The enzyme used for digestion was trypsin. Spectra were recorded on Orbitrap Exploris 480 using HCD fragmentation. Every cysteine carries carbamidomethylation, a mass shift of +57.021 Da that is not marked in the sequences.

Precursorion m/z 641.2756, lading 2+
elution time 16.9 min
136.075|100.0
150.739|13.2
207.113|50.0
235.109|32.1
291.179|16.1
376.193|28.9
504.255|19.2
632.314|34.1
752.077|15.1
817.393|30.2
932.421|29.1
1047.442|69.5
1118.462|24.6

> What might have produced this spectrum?
1) YADDGQQQGGSR, probability 0.99

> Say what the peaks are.
376.193 y4; 504.255 y5 +Q; 632.314 y6 +Q; 817.393 y8 +GQ; 932.421 y9 +D; 1047.442 y10 +D; 235.109 b2 +YA; 207.113 a2; 136.075 imm. Y

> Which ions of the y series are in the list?
y4, y5, y6, y8, y9 and y10.